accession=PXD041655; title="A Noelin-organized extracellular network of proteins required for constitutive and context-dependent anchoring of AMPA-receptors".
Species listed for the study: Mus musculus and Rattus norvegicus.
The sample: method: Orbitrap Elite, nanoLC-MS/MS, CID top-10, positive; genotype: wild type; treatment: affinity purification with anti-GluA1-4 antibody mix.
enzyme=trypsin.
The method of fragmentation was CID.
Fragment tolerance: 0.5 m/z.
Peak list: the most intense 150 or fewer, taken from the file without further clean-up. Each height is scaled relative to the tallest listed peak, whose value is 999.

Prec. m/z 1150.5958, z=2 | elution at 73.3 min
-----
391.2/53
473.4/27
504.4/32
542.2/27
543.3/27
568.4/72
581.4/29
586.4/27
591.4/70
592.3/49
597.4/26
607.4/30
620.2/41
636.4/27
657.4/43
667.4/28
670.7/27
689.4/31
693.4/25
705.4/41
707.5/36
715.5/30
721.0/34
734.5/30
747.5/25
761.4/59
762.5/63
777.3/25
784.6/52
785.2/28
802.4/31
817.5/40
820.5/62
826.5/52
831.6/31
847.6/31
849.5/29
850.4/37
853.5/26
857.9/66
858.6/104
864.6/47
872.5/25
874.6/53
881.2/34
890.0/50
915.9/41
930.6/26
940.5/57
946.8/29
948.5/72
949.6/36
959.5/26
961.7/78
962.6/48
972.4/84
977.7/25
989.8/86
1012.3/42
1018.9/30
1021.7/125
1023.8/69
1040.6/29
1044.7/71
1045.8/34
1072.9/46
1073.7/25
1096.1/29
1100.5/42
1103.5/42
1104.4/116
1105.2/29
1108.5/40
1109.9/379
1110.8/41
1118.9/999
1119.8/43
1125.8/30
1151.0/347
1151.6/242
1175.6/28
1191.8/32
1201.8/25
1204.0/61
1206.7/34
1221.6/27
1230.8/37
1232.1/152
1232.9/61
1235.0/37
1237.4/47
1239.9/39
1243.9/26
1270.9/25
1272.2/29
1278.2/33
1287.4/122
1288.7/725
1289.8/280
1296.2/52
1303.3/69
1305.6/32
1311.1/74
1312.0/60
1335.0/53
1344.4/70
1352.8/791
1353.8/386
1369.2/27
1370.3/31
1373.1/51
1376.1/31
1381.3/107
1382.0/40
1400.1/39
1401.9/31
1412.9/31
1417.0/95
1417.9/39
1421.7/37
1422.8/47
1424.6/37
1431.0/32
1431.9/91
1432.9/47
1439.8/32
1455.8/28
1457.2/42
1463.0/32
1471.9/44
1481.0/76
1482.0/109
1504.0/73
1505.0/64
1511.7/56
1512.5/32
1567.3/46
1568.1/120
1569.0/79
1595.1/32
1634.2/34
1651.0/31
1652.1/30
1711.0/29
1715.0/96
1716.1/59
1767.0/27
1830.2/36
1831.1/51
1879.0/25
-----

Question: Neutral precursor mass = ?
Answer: 2299.177 Da, i.e. (m/z − 1.00728) × 2.

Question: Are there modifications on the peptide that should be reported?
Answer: Yes; oxidation on M11.

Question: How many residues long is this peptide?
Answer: Residue count: 20.

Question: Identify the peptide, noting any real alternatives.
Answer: EEVIDFSKPFM[Oxidation]SLGISIMIK (confident, 99%)

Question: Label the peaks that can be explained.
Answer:
504.4	y4
568.4	b5-18
586.4	b5
591.4	y5
705.4	a6
715.5	b6-18
820.5	b7
874.6	y8
930.6	b8-18
948.5	b8
949.6	b8 M+1
961.7	y9
962.6	y9 M+1
972.4	y17^2
1021.7	y18^2
1352.8	y12
1353.8	y12 M+1
1463.0	y13-18
1481.0	y13
1568.1	y14
1569.0	y14 M+1
1715.0	y15
1716.1	y15 M+1